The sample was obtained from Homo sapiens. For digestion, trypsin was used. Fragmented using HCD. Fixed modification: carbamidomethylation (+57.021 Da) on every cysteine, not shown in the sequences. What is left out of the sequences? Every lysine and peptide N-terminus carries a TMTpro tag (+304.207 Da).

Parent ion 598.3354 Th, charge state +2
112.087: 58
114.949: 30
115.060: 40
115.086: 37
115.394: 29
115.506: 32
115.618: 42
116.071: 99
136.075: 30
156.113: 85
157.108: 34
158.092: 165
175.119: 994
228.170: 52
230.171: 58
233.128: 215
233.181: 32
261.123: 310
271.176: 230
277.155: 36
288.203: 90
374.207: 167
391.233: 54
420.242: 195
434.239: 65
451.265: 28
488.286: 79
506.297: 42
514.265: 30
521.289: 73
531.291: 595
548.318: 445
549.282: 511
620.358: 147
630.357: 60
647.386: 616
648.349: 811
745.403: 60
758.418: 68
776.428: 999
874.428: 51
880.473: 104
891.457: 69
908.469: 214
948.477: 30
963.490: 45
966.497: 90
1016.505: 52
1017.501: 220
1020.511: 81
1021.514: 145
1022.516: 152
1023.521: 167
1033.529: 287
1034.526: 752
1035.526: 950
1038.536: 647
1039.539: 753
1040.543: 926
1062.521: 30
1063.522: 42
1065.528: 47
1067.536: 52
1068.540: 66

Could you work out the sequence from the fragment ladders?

Neutral precursor mass: 1194.656 Da, from m/z 598.3354 at charge 2+.

y ladder (C-terminus first), start = water + proton (19.018):
y1 175.119: +156.101 = R
y2 288.203: +113.084 = L/I
y3 451.265: +163.062 = Y
y4 548.318: +97.053 = P
y5 647.386: +99.068 = V
y6 776.428: +129.042 = E
Final y -> MH+: 419.24 = D with the terminal +304.21

b series, read from the N-terminus, starting from a proton (1.007):
b1 420.242: +419.235 = D with the terminal +304.21
b2 549.282: +129.040 = E
b3 648.349: +99.067 = V
b4 745.403: +97.054 = P
b5 908.469: +163.066 = Y
Taking water and the last b ion from MH+ leaves 269.18 = a gap, perhaps L/I + R

Match = DEVPYLR, mass (calc.) = 1194.657 Da. These steps cannot tell L from I.

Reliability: confident, 99%
Fragment assignments:
mz,ion
776.428,y6
175.119,y1
648.349,b3
647.386,y5
531.291,y4-NH3
549.282,b2
548.318,y4
261.123,int(PY)
271.176,y2-NH3
233.128,int(PY-CO)
908.469,b5
420.242,b1
374.207,int(PYL)
158.092,y1-NH3
620.358,a3
880.473,a5
288.203,y2
521.289,a2
758.418,y6-H2O
434.239,y3-NH3
630.357,y5-NH3
745.403,b4
112.087,imm(R-NH3)
277.155,int(YL)
157.108,y1-H2O
136.075,imm(Y)
451.265,y3